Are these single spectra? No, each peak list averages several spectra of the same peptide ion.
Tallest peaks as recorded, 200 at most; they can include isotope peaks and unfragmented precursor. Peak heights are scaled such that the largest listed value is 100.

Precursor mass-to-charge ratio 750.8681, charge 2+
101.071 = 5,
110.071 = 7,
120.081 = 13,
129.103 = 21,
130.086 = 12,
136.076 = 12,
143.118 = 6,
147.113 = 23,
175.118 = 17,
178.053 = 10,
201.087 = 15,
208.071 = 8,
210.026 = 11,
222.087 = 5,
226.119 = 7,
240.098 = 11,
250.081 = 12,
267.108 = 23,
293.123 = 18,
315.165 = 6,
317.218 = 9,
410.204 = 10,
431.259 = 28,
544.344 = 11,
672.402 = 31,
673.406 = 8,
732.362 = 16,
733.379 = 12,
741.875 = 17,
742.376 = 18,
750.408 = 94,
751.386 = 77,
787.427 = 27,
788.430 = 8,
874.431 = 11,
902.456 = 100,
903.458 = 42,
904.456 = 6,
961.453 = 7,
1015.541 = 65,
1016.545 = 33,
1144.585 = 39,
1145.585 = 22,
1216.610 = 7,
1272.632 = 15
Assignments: 147.11 y1 +K; 317.22 y3 +GI; 431.26 y4 +N; 544.34 y5 +I; 672.40 y7 +GA; 787.43 y8 +D; 902.46 y9 +D; 1015.54 y10 +I; 1144.59 y11 +E; 1272.63 y13 +GA; 129.10 y1-H2O; 130.09 y1-NH3; 201.09 internal AE; 673.41 y7 M+1; 788.43 y8 M+1; 903.46 y9 M+1; 904.46 y9 M+2; 1016.55 y10 M+1; 1145.59 y11 M+1
Proposed sequence: (carb)-ANGAEIDDGAINGIK
Chance of being right: 0.99
Chemical formula: C61H101N19O25 | Theoretical neutral mass: 1499.7216 Da | Intensity explained: 54% | Backbone bonds with an ion: 10 of 14 | Protein: PTS system mannose-specific EIID component (manZ, P69805) | Position in protein: 94-108 | Taxon: Escherichia coli | Residues whose order the peaks leave open: A1-N2, G3-A4, G9-A10, G13-I14

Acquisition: Material from Escherichia coli was analysed. Tandem mass spectra were obtained by HCD.